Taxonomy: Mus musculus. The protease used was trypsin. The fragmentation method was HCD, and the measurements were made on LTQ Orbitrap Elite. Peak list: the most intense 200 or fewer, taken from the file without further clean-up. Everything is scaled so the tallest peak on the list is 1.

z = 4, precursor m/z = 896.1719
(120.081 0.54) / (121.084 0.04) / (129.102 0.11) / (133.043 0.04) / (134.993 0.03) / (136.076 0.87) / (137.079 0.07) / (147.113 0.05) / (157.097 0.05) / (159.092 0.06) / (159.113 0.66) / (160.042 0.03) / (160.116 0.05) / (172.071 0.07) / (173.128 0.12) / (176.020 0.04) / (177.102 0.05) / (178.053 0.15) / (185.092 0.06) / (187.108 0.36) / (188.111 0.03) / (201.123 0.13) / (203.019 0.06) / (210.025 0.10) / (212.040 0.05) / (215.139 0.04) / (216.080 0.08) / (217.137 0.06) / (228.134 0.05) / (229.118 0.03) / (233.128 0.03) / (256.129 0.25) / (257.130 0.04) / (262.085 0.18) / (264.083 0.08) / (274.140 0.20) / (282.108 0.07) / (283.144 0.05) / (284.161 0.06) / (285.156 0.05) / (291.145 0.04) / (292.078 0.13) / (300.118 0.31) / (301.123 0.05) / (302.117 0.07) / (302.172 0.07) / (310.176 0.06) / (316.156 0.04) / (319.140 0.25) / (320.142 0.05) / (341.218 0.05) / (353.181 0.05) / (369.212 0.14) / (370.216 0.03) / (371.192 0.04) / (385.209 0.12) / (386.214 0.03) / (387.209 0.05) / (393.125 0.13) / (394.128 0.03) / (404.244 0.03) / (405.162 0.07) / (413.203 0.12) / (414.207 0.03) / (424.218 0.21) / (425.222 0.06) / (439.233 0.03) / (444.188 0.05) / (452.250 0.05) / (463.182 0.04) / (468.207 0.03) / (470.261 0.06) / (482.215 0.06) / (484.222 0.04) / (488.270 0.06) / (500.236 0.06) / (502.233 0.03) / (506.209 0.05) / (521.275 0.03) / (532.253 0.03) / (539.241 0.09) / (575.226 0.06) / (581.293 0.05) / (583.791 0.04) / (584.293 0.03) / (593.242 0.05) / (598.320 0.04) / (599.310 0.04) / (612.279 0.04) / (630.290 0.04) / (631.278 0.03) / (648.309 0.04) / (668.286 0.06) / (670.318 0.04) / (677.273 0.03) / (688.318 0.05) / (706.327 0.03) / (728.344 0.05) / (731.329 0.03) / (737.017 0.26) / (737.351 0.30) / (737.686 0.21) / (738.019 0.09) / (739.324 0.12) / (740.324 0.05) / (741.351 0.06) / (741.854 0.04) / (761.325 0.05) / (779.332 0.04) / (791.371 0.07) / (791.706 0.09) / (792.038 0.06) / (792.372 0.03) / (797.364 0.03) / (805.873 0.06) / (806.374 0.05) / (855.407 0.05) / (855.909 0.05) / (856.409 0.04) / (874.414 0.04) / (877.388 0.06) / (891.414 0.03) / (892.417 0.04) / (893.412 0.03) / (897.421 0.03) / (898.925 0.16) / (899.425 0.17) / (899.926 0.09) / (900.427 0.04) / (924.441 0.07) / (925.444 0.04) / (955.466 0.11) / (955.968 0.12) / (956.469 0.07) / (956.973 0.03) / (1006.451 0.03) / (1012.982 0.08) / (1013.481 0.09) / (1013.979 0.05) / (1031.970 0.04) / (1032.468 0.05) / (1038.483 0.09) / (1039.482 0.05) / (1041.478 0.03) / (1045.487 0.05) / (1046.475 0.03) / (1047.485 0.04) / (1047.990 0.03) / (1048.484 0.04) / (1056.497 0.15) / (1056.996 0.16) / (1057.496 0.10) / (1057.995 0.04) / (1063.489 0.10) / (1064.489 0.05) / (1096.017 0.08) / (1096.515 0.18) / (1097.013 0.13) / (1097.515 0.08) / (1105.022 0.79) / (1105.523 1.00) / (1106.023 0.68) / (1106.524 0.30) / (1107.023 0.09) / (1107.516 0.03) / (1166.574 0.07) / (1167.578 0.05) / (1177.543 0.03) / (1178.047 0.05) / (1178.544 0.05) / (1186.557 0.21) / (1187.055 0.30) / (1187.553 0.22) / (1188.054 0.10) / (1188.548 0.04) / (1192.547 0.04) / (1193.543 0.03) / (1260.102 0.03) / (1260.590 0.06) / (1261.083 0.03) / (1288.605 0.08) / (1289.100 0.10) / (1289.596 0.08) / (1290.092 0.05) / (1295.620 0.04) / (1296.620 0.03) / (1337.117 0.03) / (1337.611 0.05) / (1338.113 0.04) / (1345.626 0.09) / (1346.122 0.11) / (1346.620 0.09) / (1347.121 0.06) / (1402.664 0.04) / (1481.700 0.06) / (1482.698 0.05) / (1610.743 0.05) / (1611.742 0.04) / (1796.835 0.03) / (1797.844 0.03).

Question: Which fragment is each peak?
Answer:
- 147.113: y1 +K
- 310.176: y2 +Y
- 424.218: y3 +N
- 539.241: y4 +D
- 668.286: y5 +E
- 739.324: y6 +A
- 924.441: y8 +GK
- 1038.483: y9 +N
- 1166.574: y10 +K
- 583.791: y10++
- 1295.620: y11 +E
- 1481.700: y12 +W
- 741.351: y12++
- 1610.743: y13 +E
- 805.873: y13++
- 855.407: y14++ +V
- 1796.835: y15 +S
- 898.925: y15++
- 955.466: y16++ +I
- 1012.982: y17++ +D
- 1056.497: y18++ +S
- 1105.022: y19++ +P
- 737.017: y19+++
- 1186.557: y20++ +Y
- 791.371: y20+++
- 1288.605: y22++ +GF
- 1345.626: y23++ +N
- 187.108: b2 +SV
- 274.140: b3 +S
- 488.270: b5 +LT
- 892.417: b8 +C[Carbamidomethyl]MI
- 1063.489: b10 +NG
- 129.102: y1-H2O
- 797.364: y13-NH3++
- 1047.485: y18-H2O++
- 1096.017: y19-H2O++
- 1096.515: y19-NH3++
- 1177.543: y20-H2O++
- 1337.117: y23-NH3++
- 256.129: b3-H2O
- 369.212: b4-H2O
- 470.261: b5-H2O
- 630.290: b6-H2O
- 761.325: b7-H2O
- 874.414: b8-H2O
- 1045.487: b10-H2O
- 1192.547: b11-H2O
- 159.113: a2
- 157.097: int. PS-CO
- 172.071: int. NG
- 173.128: int. SL-CO
- 185.092: int. PS
- 201.123: int. SL
- 215.139: int. LT
- 228.134: int. IN
- 229.118: int. DI
- 262.085: int. TC[Carbamidomethyl]
- 264.083: int. C[Carbamidomethyl]M-CO
- 282.108: int. PSD-H2O
- 284.161: int. SLT-H2O
- 285.156: int. ING
- 292.078: int. C[Carbamidomethyl]M
- 300.118: int. PSD
- 302.172: int. SLT
- 319.140: int. NGF
- 393.125: int. TC[Carbamidomethyl]M
- 405.162: int. C[Carbamidomethyl]MI
- 413.203: int. PSDI
- 463.182: int. YPSD
- 500.236: int. PSDIS
- 506.209: int. LTC[Carbamidomethyl]M
- 120.081: Imm-F
- 133.043: Imm-C(cam)
- 136.076: Imm-Y
- 159.092: Imm-W
- 121.084: Imm-F isotope
- 137.079: Imm-Y isotope
- 160.116: a2 isotope
- 188.111: b2 isotope
- 257.130: b3-H2O isotope
- 301.123: int. PSD isotope
- 320.142: int. NGF isotope
- 370.216: b4-H2O isotope
- 394.128: int. TC[Carbamidomethyl]M isotope
- 414.207: int. PSDI isotope
- 425.222: y3 isotope
- 584.293: y10++ isotope
- 737.351: y19+++ isotope
- 737.686: y19+++ 2nd isotope
- 738.019: y19+++ 3rd isotope
- 740.324: y6 isotope
- 741.854: y12++ isotope
- 791.706: y20+++ isotope
- 792.038: y20+++ 2nd isotope
- 792.372: y20+++ 3rd isotope
- 806.374: y13++ isotope
- 855.909: y14++ isotope
- 856.409: y14++ 2nd isotope
- 893.412: b8 isotope
- 899.425: y15++ isotope
- 899.926: y15++ 2nd isotope
- 900.427: y15++ 3rd isotope
- 925.444: y8 isotope
- 955.968: y16++ isotope
- 956.469: y16++ 2nd isotope
- 956.973: y16++ 3rd isotope
- 1013.481: y17++ isotope
- 1013.979: y17++ 2nd isotope
- 1039.482: y9 isotope
- 1047.990: y18-H2O++ isotope
- 1048.484: y18-H2O++ 2nd isotope
- 1056.996: y18++ isotope
- 1057.496: y18++ 2nd isotope
- 1057.995: y18++ 3rd isotope
- 1064.489: b10 isotope
- 1097.013: y19-NH3++ isotope
- 1097.515: y19-NH3++ 2nd isotope
- 1105.523: y19++ isotope
- 1106.023: y19++ 2nd isotope
- 1106.524: y19++ 3rd isotope
- 1167.578: y10 isotope
- 1178.047: y20-H2O++ isotope
- 1178.544: y20-H2O++ 2nd isotope
- 1187.055: y20++ isotope
- 1187.553: y20++ 2nd isotope
- 1188.054: y20++ 3rd isotope
- 1193.543: b11-H2O isotope
- 1289.100: y22++ isotope
- 1289.596: y22++ 2nd isotope
- 1290.092: y22++ 3rd isotope
- 1296.620: y11 isotope
- 1337.611: y23-NH3++ isotope
- 1338.113: y23-NH3++ 2nd isotope
- 1346.122: y23++ isotope
- 1346.620: y23++ 2nd isotope
- 1347.121: y23++ 3rd isotope
- 1482.698: y12 isotope
- 1611.742: y13 isotope
- 1797.844: y15 isotope

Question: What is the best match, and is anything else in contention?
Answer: SVSLTC[Carbamidomethyl]MINGFYPSDISVEWEKNGKAEDNYK, 0.99

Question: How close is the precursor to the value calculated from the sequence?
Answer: Computed m/z 896.1695, giving +2.6 ppm error.

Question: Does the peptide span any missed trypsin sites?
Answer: 2 (after K22 and K25).

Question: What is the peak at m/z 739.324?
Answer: You are looking at y6 at m/z 739.324, which corresponds to the last 6 residues (AEDNYK), charge 1+.